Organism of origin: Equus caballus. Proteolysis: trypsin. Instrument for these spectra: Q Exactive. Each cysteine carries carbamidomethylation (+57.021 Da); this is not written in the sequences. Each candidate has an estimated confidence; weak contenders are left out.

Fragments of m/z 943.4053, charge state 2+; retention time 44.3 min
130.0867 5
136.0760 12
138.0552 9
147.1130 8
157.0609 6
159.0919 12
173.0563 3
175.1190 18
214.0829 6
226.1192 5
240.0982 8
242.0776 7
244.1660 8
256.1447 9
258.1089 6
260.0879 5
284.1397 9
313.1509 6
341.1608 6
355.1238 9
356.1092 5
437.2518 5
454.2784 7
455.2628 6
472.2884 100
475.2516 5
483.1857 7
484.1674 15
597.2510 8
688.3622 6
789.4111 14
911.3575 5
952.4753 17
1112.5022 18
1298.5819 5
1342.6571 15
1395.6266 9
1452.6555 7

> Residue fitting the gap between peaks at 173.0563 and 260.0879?
With a residue mass of 87.0320, serine (S) matches the gap of 87.0316.

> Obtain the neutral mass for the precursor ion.
The value is 1884.796 Da, the product of (m/z − 1.00728) and 2.

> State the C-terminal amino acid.
Arginine, symbol R.

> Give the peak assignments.
y1 +R: 175.1190
y4 +PTV: 472.2884
y6 +TD: 688.3622
y7 +T: 789.4111
y8 +Y: 952.4753
y9 +C: 1112.5022
y10 +W: 1298.5819
y11 +P: 1395.6266
y12 +G: 1452.6555
b2 +DG: 173.0563
b3 +S: 260.0879
y4-H2O: 454.2784
y4-NH3: 455.2628
b3-H2O: 242.0776
internal PW-CO: 256.1447
internal PW: 284.1397
internal GPW: 341.1608
immonium Y: 136.0760
immonium W: 159.0919

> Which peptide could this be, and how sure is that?
DGSSSGPWCYTTDPTVR
Match probability: 99%
Next best: none found

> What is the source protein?
Prothrombin (F2, F7BFJ1), residues 162 to 178.

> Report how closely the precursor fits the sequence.
Calculated m/z: 943.4047; error: +0.6 ppm.

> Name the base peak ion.
m/z 472.2884 corresponds to y4, i.e. the last 4 residues (PTVR), charge 1+.